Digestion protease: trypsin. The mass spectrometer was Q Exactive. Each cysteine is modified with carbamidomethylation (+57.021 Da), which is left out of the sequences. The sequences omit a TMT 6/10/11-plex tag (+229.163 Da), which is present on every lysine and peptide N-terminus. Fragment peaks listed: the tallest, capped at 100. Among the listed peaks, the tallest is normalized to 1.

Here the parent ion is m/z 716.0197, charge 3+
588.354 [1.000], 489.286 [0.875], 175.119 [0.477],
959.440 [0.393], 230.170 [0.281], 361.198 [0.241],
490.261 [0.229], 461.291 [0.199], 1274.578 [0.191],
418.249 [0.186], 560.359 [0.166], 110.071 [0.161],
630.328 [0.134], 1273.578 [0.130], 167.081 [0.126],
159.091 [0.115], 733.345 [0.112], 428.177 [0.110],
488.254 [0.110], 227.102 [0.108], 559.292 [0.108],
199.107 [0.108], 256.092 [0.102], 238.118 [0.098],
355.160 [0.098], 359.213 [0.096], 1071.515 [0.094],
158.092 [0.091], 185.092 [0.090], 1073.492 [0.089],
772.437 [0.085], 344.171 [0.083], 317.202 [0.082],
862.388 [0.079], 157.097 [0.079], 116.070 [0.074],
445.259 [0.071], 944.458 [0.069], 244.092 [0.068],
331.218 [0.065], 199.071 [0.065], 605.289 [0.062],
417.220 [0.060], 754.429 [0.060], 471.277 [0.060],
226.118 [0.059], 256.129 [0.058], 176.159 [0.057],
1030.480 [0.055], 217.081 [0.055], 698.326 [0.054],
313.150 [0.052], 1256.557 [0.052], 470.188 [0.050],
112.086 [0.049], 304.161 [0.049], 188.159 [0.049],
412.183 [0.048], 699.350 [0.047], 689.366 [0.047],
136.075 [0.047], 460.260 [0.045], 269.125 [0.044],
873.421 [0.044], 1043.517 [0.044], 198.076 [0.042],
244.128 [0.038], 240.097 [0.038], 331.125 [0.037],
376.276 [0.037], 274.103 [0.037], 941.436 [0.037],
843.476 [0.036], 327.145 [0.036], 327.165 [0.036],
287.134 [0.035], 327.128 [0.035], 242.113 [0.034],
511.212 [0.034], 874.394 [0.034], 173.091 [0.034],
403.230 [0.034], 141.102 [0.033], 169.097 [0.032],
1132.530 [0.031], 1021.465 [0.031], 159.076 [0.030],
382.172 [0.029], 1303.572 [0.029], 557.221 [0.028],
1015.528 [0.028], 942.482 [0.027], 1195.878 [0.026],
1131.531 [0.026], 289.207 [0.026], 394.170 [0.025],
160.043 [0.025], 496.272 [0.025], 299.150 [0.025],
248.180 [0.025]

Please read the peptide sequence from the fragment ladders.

The uncharged mass of the precursor at m/z 716.0197 (3+) is 2145.037 Da.

Reading from the C-terminal end, the y series starts at water plus a proton (19.018):
y1 175.119: +156.101 = R
y2 304.161: +129.042 = E
y3 403.230: +99.069 = V
y4 490.261: +87.031 = S
y5 605.289: +115.028 = D
y6 733.345: +128.056 = Q
y7 862.388: +129.043 = E
y8 959.440: +97.052 = P
y9 1030.480: +71.040 = A
y10 1131.531: +101.051 = T
y12 1303.572: +172.041 = possibly D + G (order not shown)
Going from the last y ion to the whole peptide (MH+): 842.47 = unidentified residues

Starting from a proton (1.007), the b series reads from the N-terminus:
b1 317.202: +316.195 = S with the terminal +229.16
b2 418.249: +101.047 = T
b3 489.286: +71.037 = A
b4 588.354: +99.068 = V
b6 772.437: +184.083 = possibly P + S (order not shown)
b7 843.476: +71.039 = A
b9 1015.528: +172.052 = possibly D + G (order not shown)

Reading, N- to C-terminus: STAV(184.083 Da)A(172.052 Da)TAPEQDSVER (unresolved stretches are given as masses).

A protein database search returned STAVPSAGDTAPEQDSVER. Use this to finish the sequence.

Gap 184.083 -> PS (184.085)
Gap 172.052 -> GD (172.048)
The whole peptide comes to 2145.039 Da, against 2145.037 measured.

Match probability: 99%
Peak annotations: 112.086 imm. R-NH3, 141.102 int(AP-CO), 157.097 int(PS-CO), 158.092 y1-NH3, 159.076 int(SA), 167.081 int(PS-H2O), 169.097 int(AP), 173.091 int(TA), 175.119 y1, 185.092 int(PS), 199.071 int(DT-H2O), 199.107 int(PE-CO), 217.081 int(DT), 227.102 int(PE), 230.170 intact tag, 238.118 int(PSA-H2O), 244.092 int(QD), 256.092 int(GDT-H2O), 256.129 int(PSA), 274.103 int(GDT), 287.134 y2-NH3, 289.207 a1, 304.161 y2, 313.150 int(PSAG), 317.202 b1, 331.125 int(QDS), 355.160 int(PEQ), 403.230 y3, 418.249 b2, 428.177 int(PSAGD), 461.291 a3, 470.188 int(PEQD), 471.277 b3-H2O, 489.286 b3, 490.261 y4, 557.221 int(PEQDS), 560.359 a4, 588.354 b4, 605.289 y5, 733.345 y6, 754.429 b6-H2O, 772.437 b6, 843.476 b7, 862.388 y7, 941.436 y8-H2O, 959.440 y8, 1015.528 b9, 1030.480 y9, 1131.531 y10, 1132.530 y10 isotope, 1303.572 y12